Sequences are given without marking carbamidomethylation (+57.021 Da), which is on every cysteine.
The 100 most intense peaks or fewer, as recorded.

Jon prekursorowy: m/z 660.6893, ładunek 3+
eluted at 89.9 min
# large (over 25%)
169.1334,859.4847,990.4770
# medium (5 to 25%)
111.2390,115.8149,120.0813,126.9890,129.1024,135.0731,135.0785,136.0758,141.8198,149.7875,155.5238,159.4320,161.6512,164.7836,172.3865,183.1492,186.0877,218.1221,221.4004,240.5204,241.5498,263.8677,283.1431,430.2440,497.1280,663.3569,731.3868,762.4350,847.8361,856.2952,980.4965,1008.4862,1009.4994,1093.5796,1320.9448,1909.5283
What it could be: {"ANMLRTFSSIPVSRICK": "90%"}
Molecular formula: C85H146N26O24S2
Intensity explained: 43%
Backbone bonds with an ion: 5 of 16
Protein match: Cytoplasmic dynein 1 heavy chain 1 (Dync1h1, Q9JHU4)
Location: 4153-4169
Neutral mass: 1979.046 Da
Fragment assignments: 859.4847 [y7] | 990.4770 [b9-H2O] | 980.4965 [a9] | 430.2440 [y7²⁺] | 1008.4862 [b9] | 663.3569 [y5] | 186.0877 [b2] | 120.0813 [imm. F] | 762.4350 [y6] | 129.1024 [y1-H2O]

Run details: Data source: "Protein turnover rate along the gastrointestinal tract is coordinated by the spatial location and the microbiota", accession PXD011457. Derived from Mus musculus. Recorded for this sample: fraction: SAX fraction pH 11. Peptides were generated by digestion with trypsin. Precursor fragmentation: HCD.